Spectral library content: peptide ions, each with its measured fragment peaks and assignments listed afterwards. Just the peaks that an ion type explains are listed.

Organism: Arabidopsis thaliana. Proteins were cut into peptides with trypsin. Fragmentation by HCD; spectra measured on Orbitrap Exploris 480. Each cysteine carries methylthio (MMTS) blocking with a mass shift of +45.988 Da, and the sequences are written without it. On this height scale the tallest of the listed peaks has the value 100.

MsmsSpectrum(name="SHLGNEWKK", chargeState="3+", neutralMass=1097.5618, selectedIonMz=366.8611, peakList=[
    (129.103, 82, "y1-H2O"),
    (130.087, 29, "y1-NH3"),
    (147.113, 52, "y1"),
    (159.092, 38, "immonium W"),
    (197.104, 20, "a2"),
    (207.089, 11, "b2-H2O"),
    (222.635, 11, "y3-NH3^2"),
    (225.099, 100, "b2"),
    (275.208, 21, "y2"),
    (286.665, 14, "y4-H2O^2"),
    (337.852, 40, "y8^3"),
    (338.182, 28, "b3"),
    (360.857, 12, "precursor-H2O^3"),
    (381.201, 10, "y6^2"),
    (437.743, 12, "y7^2"),
    (461.289, 18, "y3"),
    (572.321, 13, "y4-H2O"),
    (761.395, 20, "y6")
])
Est. probability: 99%

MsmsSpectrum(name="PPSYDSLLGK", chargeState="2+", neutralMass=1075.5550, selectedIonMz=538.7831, peakList=[
    (129.103, 43, "y1-H2O"),
    (130.087, 25, "y1-NH3"),
    (147.113, 34, "y1"),
    (157.098, 11, "internal PS-CO"),
    (167.082, 100, "internal PS-H2O"),
    (167.119, 4, "a2"),
    (185.093, 27, "internal PS"),
    (186.125, 17, "y2-H2O"),
    (187.108, 5, "y2-NH3"),
    (195.113, 9, "b2"),
    (204.135, 82, "y2"),
    (282.145, 8, "b3"),
    (317.219, 24, "y3"),
    (430.305, 7, "y4"),
    (445.209, 11, "b4"),
    (463.183, 22, "internal PSYD"),
    (490.260, 76, "y9^2"),
    (517.335, 17, "y5"),
    (529.779, 7, "precursor-H2O^2"),
    (560.235, 21, "b5"),
    (629.260, 8, "b6-H2O"),
    (632.364, 9, "y6"),
    (647.265, 20, "b6"),
    (663.301, 13, "internal PSYDSL"),
    (732.357, 26, "a7"),
    (742.343, 16, "b7-H2O"),
    (760.353, 34, "b7"),
    (795.426, 25, "y7"),
    (845.442, 17, "a8"),
    (864.447, 4, "y8-H2O"),
    (873.437, 13, "b8"),
    (882.459, 64, "y8"),
    (979.513, 86, "y9")
])
Est. probability: 99%